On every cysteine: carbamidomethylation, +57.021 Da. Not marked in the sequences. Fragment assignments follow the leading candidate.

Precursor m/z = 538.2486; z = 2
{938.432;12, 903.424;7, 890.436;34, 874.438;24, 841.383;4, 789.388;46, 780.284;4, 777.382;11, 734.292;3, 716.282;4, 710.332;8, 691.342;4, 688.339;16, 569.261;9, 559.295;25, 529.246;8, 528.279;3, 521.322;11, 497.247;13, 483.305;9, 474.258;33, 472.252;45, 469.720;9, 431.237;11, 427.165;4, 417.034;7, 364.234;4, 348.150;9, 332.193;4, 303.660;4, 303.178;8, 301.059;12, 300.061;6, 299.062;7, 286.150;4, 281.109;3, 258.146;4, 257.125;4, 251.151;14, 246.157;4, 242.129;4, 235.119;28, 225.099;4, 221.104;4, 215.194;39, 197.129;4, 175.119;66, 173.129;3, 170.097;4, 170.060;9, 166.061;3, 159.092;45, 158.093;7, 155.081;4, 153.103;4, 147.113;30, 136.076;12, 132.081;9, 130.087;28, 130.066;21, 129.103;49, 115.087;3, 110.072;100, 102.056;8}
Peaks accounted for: {"immonium H": 110.072, "y1-H2O": 129.103, "y1": 147.113, "b2": 235.119, "y1-NH3": 130.087, "y8-CH4SO": 874.438, "y8": 938.432, "y7-CH4SO": 777.382, "y8++": 469.720, "b3-H2O": 348.150, "p-H2O++": 529.246, "y7": 841.383}
Candidate peptides:
#1 HPMDM(ox)STIK	good
Modifications: oxidation on M5; Elemental formula: C44H74N12O15S2; Theoretical neutral mass: 1074.4838 Da; Precursor error: -1.1 ppm; Explained intensity: 33%; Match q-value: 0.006; Protein match: Bromodomain-containing protein 4 (BRD4, O60885); Position in protein: 396-404; Precursor neutral mass: 1074.483 Da

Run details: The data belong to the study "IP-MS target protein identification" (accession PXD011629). Monoclonal antibodies were used to immunoprecipitate their target proteins from cell culture extracts, maize or zebrafish tissue lysates. The specific bands, identified by comparison with a negative antibody control on SDS-PAGE and Western blot, were excised and analysed by LC-MS/MS to identify the antigen. Sample details: material: SDS-PAGE gel band of immunoprecipitate; treatment: immunoprecipitation with monoclonal antibody; extract: antibody pull-down, in-gel digest. enzyme=trypsin. The fragmentation method was HCD.